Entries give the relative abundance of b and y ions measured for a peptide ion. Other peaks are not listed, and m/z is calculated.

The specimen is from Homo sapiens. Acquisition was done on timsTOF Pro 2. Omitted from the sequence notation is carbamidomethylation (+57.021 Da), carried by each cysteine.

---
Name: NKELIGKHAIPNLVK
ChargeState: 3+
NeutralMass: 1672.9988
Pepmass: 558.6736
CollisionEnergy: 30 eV
mz_array: [243.140,243.145,342.226,359.265,372.188,446.274,485.272,496.288,538.832,570.361,595.374,598.356,601.356,651.916,655.377,658.378,683.445,714.920,716.438,754.482,764.454,780.485,891.541,991.568,1076.657]
intensity_array: [15,27,13,49,64,65,65,41,13,87,72,13,60,59,16,69,100,53,64,52,28,13,33,15,28]
label: ["b4(2+)","b2","y6(2+)","y3","b3","y8(2+)","b4","b9(2+)","y10(2+)","y5","y11(2+)","b5","b11(2+)","y12(2+)","b6","b12(2+)","y6","b13(2+)","y13(2+)","y7","b14(2+)","y14(2+)","y8","b9","y10"]

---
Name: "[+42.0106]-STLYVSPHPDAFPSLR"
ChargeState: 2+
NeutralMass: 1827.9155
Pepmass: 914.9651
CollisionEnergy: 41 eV
mz_array: [231.098,344.182,472.288,507.245,606.313,619.356,690.393,693.345,805.420,902.473,927.457,1024.510,1039.532,1136.585,1139.537,1223.617,1322.685,1357.642]
intensity_array: [66,58,36,100,70,24,38,31,21,56,50,64,34,65,10,56,19,11]
label: ["b2","b3","y4","b4","b5","y5","y6","b6","y7","y8","b8","b9","y9","y10","b10","y11","y12","b12"]

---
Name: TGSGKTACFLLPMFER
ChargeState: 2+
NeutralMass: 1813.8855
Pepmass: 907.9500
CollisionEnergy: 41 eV
mz_array: [431.225,451.230,603.310,679.323,905.491,1052.560,1136.577,1283.628,1384.675,1512.770]
intensity_array: [16,100,34,43,63,15,66,30,64,37]
label: ["b5","y3","b7","y5","y7","y8","b11","y10","y11","y12"]

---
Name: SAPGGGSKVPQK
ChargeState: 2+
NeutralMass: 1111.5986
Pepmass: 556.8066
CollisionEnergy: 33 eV
mz_array: [275.171,313.151,372.224,427.194,471.293,514.226,599.388,686.420,741.389,743.441,800.462,857.484,954.537,966.500]
intensity_array: [7,3,100,13,29,15,21,7,16,26,30,42,18,15]
label: ["y2","b4","y3","b6","y4","b7","y5","y6","b9","y7","y8","y9","y10","b11"]

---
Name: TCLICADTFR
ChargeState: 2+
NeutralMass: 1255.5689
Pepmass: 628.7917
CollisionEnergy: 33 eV
mz_array: [262.086,375.170,423.235,538.262,609.299,769.330,882.414,995.498]
intensity_array: [22,58,10,47,52,100,94,26]
label: ["b2","b3","y3","y4","y5","y6","y7","y8"]

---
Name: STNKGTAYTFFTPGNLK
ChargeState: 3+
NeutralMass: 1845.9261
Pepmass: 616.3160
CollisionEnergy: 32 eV
mz_array: [462.725,528.314,629.362,660.317,660.331,680.351,776.430,923.499,924.442]
intensity_array: [100,93,77,76,29,51,29,91,28]
label: ["b9(2+)","y5","y6","b12(2+)","b7","y12(2+)","y7","y8","b9"]

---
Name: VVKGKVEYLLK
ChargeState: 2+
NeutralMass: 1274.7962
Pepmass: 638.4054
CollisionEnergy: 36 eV
mz_array: [260.197,373.281,384.261,512.355,536.344,665.387,764.455,892.550,903.530,949.572,1016.614,1077.667,1129.698,1176.735]
intensity_array: [100,38,40,93,85,40,44,38,20,89,64,22,56,18]
label: ["y2","y3","b4","b5","y4","y5","y6","y7","b8","y8","b9","y9","b10","y10"]

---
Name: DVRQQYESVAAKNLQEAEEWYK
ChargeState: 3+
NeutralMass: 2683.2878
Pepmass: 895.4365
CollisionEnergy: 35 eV
mz_array: [496.255,503.733,541.743,655.307,745.373,801.915,825.378,883.441,919.427,930.466,1006.459,1030.506,1095.027,1105.527,1176.564,1188.067,1195.563,1247.601,1309.606,1375.696,1508.738]
intensity_array: [28,82,63,25,31,42,12,57,46,13,14,63,28,24,27,48,31,12,100,31,12]
label: ["y3","b8(2+)","y8(2+)","y10(2+)","b13(2+)","b14(2+)","y6","y15(2+)","b7","b16(2+)","b8","b18(2+)","b19(2+)","b9","b10","b20(2+)","y9","b11","y10","b12","y12"]

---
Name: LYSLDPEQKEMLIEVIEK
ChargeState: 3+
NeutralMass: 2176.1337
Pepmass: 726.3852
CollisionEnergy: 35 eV
mz_array: [276.155,277.155,364.187,389.239,488.308,592.298,616.352,617.350,680.381,724.361,730.435,793.429,843.519,845.424,850.942,907.484,951.000,951.500,974.559,1032.532,1103.602,1203.589,1585.851]
intensity_array: [8,41,18,26,20,31,21,41,14,29,20,71,53,21,36,45,100,64,11,17,39,8,14]
label: ["y2","b2","b3","y3","y4","b5","y10(2+)","y5","y11(2+)","b12(2+)","y6","y13(2+)","y7","b14(2+)","y14(2+)","y15(2+)","y16(2+)","b16(2+)","y8","y17(2+)","y9","b10","y13"]

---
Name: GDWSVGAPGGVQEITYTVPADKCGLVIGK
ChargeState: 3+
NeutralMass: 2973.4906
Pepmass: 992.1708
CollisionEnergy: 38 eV
mz_array: [359.135,446.167,545.235,602.257,673.294,770.347,983.458,1060.582,1074.572,1103.083,1151.609,1157.635,1187.128,1215.639,1256.703,1265.173,1308.689,1414.700]
intensity_array: [20,36,44,48,88,33,11,27,10,10,100,41,83,63,40,30,10,10]
label: ["b3","b4","b5","b6","b7","b8","b11","y10","y20(2+)","y21(2+)","y22(2+)","y11","y23(2+)","y24(2+)","y12","y25(2+)","y26(2+)","b28(2+)"]

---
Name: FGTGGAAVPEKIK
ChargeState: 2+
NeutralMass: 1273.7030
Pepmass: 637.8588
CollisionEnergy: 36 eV
mz_array: [260.197,388.292,491.225,517.334,562.262,614.387,661.330,713.456,784.493,855.530,912.551,969.573,1127.642]
intensity_array: [25,34,52,65,67,100,25,58,11,26,12,51,24]
label: ["y2","y3","b6","y4","b7","y5","b8","y6","y7","y8","y9","y10","y12"]

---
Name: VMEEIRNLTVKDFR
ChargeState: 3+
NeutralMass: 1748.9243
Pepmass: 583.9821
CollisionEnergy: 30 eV
mz_array: [322.187,360.159,437.214,565.309,631.372,664.378,695.894,760.415,825.935,872.429,1086.561]
intensity_array: [75,17,100,15,34,28,32,59,35,49,31]
label: ["y2","b3","y3","y4","y10(2+)","y5","y11(2+)","y12(2+)","y13(2+)","b7","b9"]

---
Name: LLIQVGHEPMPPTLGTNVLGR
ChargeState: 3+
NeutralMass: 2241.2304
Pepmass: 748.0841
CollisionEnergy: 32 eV
mz_array: [345.224,514.298,558.336,562.825,659.383,716.405,1027.589,1118.603,1124.642]
intensity_array: [35,35,35,100,35,16,15,15,85]
label: ["y3","y10(2+)","y5","y11(2+)","y6","y7","y10","b10","y11"]